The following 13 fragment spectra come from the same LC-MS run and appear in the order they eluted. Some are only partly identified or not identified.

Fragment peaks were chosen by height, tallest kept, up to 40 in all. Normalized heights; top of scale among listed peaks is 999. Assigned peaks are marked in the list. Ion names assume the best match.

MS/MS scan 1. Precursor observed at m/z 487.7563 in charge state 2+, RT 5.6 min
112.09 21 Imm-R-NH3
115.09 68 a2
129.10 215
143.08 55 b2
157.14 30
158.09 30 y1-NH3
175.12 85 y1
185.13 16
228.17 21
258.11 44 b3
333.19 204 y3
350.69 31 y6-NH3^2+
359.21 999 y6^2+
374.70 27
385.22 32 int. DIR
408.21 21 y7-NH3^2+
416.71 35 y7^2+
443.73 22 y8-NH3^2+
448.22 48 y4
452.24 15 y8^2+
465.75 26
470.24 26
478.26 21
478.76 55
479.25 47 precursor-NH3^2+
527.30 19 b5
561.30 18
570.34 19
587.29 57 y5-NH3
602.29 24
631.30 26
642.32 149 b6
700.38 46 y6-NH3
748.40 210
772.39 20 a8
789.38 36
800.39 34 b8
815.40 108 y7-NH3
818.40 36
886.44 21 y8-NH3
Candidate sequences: {"AADIRDTGR": "99%"}
Mass error: +4.0 ppm; Share of listed intensity explained: 73%; Neutral mass: 973.498 Da

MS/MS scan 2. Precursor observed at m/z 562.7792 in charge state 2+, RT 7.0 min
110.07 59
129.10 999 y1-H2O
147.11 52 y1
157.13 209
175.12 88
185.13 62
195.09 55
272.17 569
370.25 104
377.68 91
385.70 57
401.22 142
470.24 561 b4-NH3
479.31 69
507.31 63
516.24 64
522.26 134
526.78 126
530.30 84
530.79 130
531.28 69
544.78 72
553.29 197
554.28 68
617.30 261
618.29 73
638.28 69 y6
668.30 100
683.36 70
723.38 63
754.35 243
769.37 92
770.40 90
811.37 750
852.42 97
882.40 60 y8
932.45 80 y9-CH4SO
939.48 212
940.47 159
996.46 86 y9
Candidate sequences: {"KNLMGDAM[Oxidation]TK": "80%", "KNLM[Oxidation]GDAMTK": "5%"}
Positional isomers that this scan does not fully resolve.
Neutral mass: 1123.544 Da

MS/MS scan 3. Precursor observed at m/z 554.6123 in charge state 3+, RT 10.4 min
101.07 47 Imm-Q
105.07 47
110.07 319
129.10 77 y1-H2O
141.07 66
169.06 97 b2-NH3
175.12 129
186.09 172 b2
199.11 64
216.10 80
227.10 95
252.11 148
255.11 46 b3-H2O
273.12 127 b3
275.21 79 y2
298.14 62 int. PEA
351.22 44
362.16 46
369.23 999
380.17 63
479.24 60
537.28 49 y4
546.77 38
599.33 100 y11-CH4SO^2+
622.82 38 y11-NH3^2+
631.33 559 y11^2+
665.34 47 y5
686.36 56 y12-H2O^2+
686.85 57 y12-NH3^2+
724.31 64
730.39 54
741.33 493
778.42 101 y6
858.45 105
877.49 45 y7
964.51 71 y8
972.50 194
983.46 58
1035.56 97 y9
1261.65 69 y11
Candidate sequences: {"ANSQPEASVLQM[Oxidation]DKK": "99%"}
Mass error: +3.6 ppm; Share of listed intensity explained: 39%; Neutral mass: 1660.815 Da
Probably co-isolated: HNQVFDPPR, charge 2, m/z 555.28; its peaks: 175.12: y1; 252.11: b2; 369.23: y3; 380.17: b3; 479.24: b4; 741.33: b6; 858.45: y7; 972.50: y8

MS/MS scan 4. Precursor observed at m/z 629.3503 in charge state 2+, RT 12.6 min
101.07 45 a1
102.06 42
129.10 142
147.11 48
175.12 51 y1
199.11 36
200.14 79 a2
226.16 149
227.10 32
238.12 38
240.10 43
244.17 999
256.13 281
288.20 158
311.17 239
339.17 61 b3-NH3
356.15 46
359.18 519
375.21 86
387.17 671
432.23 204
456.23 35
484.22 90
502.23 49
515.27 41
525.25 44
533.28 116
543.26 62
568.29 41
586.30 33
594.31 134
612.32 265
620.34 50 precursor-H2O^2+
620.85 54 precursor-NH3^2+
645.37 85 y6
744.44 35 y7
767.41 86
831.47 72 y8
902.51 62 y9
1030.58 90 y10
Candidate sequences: {"QVQASVGQAITR": "90%"}
Mass error: +1.9 ppm; Share of listed intensity explained: 13%; Neutral mass: 1256.686 Da

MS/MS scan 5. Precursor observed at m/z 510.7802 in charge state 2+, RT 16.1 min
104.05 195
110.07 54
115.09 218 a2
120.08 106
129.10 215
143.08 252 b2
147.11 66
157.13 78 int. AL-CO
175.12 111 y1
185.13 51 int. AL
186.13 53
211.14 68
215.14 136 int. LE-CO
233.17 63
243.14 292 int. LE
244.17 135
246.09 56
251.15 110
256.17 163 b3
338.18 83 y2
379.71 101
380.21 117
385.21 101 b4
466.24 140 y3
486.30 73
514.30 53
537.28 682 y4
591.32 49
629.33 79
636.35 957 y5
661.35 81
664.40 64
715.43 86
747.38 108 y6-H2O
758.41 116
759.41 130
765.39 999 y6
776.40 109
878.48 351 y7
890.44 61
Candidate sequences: {"AALEVAQYR": "99%"}
Mass error: +5.7 ppm; Share of listed intensity explained: 68%; Neutral mass: 1019.546 Da
Probably co-isolated: MNFDGNVPK, charge 2, m/z 511.25; its peaks: 147.11: y1; 244.17: y2; 246.09: b2; 514.30: y5; 629.33: y6; 776.40: y7; 890.44: y8

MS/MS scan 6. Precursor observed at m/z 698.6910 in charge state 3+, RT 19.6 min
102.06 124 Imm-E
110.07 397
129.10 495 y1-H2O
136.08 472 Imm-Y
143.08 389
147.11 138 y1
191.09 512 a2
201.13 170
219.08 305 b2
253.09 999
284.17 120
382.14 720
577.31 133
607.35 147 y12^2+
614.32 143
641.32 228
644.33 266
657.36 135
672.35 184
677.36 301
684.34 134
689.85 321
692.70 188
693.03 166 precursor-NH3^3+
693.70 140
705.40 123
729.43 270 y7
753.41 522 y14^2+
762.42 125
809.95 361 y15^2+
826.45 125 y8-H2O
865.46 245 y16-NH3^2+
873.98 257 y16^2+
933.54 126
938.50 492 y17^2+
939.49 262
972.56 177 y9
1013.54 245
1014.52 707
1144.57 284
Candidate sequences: {"SMEQIYEGAIKDPAKQGTK": "90%"}
Mass error: +2.3 ppm; Share of listed intensity explained: 41%; Neutral mass: 2093.051 Da

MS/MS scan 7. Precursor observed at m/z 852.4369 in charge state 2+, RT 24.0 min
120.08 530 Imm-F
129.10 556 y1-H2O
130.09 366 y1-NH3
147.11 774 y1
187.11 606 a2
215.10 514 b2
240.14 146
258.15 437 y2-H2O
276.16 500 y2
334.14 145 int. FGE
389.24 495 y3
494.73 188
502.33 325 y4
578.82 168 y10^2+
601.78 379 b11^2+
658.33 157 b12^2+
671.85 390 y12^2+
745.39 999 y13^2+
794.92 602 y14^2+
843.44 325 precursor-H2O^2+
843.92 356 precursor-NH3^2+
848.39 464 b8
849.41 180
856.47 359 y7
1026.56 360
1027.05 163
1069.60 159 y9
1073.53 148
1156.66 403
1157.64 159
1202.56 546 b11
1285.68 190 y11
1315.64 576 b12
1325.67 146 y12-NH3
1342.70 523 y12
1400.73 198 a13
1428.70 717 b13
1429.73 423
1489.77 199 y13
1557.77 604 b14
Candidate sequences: {"DVFGESGRPQELLEK": "99%"}
Mass error: +3.9 ppm; Share of listed intensity explained: 86%; Neutral mass: 1702.859 Da

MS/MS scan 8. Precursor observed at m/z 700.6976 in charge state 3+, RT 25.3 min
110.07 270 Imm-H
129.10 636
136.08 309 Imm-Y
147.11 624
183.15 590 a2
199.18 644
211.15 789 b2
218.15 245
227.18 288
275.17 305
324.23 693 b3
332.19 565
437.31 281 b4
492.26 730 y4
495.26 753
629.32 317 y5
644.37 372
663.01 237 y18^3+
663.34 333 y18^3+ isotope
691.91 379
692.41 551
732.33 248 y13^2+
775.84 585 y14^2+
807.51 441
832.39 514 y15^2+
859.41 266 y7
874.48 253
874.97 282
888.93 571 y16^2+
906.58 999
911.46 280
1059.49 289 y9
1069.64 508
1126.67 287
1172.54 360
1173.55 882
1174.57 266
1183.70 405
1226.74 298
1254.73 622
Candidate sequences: {"IPILLSSSTEAETEHPYGR": "99%"}
Mass error: +8.3 ppm; Share of listed intensity explained: 38%; Neutral mass: 2099.071 Da
Probably co-isolated: LPIRDVLVYGGAK, charge 2, m/z 700.92; its peaks: 147.11: y1; 218.15: y2; 275.17: y3; 332.19: y4; 495.26: y5; 807.51: b7; 906.58: b8; 1069.64: b9; 1126.67: b10; 1183.70: b11; 1254.73: b12

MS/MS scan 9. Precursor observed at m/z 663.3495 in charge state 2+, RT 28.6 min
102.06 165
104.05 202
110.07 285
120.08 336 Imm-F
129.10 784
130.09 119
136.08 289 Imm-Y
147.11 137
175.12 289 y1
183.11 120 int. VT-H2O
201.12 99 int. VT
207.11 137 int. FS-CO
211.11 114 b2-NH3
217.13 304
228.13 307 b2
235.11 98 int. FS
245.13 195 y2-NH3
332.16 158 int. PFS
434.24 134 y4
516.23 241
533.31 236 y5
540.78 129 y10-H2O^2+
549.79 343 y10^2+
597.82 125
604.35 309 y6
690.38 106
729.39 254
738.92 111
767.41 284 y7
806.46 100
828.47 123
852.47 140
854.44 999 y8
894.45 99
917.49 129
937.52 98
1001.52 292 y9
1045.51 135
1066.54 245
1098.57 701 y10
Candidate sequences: {"INPFSYAVTASR": "99%"}
Mass error: +5.2 ppm; Share of listed intensity explained: 59%; Neutral mass: 1324.684 Da

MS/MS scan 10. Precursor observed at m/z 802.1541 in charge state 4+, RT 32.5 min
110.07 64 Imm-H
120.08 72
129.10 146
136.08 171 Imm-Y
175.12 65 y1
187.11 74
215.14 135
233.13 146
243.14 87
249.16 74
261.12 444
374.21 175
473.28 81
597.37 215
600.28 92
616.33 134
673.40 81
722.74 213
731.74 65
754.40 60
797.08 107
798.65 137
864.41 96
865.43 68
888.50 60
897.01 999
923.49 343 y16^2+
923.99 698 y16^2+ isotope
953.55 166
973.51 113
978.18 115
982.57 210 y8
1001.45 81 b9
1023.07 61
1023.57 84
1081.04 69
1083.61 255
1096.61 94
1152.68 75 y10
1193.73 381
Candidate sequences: {"YKTMAGYDAPYVPGWDTHGLPIEQQVIR": "60%"}
Neutral mass: 3204.587 Da

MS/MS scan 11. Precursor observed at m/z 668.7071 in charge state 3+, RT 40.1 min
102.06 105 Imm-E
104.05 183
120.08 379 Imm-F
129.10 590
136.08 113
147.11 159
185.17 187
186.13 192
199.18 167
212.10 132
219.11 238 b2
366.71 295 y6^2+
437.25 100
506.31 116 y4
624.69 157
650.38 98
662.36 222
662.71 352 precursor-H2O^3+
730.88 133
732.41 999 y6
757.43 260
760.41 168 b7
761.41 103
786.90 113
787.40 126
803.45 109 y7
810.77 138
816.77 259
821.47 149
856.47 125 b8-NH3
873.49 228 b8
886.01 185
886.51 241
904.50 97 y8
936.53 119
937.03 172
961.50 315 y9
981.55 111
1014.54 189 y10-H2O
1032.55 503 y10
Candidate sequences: {"FAVSNLQLVAGTAPEIFAR": "90%"}
Mass error: +7.7 ppm; Share of listed intensity explained: 49%; Neutral mass: 2003.099 Da

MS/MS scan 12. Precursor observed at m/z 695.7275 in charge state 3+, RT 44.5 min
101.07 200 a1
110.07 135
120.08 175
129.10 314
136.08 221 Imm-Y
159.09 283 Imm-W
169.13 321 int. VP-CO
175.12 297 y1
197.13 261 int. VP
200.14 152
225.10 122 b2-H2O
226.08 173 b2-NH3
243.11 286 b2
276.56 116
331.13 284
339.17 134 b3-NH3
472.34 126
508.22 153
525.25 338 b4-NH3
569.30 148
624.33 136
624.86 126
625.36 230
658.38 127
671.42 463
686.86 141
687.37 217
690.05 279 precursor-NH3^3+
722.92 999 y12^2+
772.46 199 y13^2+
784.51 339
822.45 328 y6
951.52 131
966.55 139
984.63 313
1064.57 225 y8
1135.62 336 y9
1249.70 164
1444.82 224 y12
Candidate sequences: {"QNIWVPVLAEIQDKIYR": "90%"}
Mass error: +9.0 ppm; Share of listed intensity explained: 56%; Neutral mass: 2084.161 Da
Probably co-isolated: TNDVAGDGTTTATVLAQAIIR, charge 3, m/z 696.71; its peaks: 331.13: b3; 671.42: y6; 784.51: y7; 984.63: y9

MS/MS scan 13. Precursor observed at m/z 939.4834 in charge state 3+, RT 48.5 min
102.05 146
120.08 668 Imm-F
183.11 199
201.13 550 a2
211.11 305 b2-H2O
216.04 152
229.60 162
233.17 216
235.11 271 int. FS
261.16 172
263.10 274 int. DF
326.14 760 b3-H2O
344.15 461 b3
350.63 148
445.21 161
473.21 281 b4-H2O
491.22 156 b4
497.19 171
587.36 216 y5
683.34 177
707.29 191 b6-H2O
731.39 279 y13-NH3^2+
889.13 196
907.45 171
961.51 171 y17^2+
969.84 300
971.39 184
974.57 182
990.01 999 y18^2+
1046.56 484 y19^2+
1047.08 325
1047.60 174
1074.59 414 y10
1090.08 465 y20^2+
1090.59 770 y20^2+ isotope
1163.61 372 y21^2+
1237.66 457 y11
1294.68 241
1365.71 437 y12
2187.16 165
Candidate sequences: {"EVDFFSIGTNDLIQYTTAVDRLNGK": "90%"}
Mass error: +9.1 ppm; Share of listed intensity explained: 71%; Neutral mass: 2815.428 Da

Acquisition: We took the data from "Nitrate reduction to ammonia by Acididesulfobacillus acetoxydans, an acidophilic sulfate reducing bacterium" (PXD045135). Taxon: Acididesulfobacillus acetoxydans. The sample: strain: DSM 29876; material: cells; medium: anoxic basal medium with glycerol and yeast extract; time: mid-exponential phase; treatment: nitrate as electron acceptor (20 mM nitrate). Proteins were digested with trypsin. The fragmentation method was HCD, and the measurements were made on Orbitrap Exploris 480.